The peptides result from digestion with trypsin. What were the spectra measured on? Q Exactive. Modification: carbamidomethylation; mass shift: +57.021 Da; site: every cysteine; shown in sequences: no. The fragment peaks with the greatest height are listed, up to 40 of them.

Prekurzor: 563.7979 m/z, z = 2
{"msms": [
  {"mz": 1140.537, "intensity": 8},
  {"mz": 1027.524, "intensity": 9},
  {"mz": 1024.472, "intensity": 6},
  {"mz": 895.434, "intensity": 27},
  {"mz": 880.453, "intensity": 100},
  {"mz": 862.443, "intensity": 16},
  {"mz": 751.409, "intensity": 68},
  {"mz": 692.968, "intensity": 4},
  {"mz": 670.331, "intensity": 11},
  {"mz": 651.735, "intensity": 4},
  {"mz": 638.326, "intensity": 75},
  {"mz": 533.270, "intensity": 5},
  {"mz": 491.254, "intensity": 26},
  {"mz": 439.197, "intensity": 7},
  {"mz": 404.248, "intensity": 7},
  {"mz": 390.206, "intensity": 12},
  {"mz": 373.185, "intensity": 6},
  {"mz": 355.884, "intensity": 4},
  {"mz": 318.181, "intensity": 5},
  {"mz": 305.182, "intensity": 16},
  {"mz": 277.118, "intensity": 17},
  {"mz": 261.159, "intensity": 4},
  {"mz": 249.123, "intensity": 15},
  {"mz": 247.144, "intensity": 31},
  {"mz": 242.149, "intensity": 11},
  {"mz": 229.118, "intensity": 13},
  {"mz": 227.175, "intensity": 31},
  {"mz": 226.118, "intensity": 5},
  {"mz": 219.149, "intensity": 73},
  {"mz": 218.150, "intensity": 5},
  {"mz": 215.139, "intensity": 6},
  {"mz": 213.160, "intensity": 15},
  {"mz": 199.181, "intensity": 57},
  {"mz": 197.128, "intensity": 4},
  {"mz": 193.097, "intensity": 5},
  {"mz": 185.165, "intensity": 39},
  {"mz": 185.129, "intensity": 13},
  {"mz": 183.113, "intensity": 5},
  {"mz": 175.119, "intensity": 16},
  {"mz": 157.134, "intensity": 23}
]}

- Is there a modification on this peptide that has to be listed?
  Nope.

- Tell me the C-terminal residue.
  The residue is arginine (R).

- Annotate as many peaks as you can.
  y1+ at 175.119; y3+ at 390.206; y4+ at 491.254; y5+ at 638.326; y6+ at 751.409; y7+ at 880.453; y8+ at 1027.524; b2+ at 247.144; y3-NH3+ at 373.185; y7-H2O+ at 862.443; a2+ at 219.149; int(FT) at 249.123; int(LF) at 261.159; int(FE) at 277.118

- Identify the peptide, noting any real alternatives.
  VFELFTNTR
Assignment confidence: secure, 99%

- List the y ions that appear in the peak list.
  y1, y3, y4, y5, y6, y7 and y8.

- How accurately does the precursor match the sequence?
  The deviation from the calculated m/z of 563.7982 is -0.5 ppm.

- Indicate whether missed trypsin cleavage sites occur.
  None present.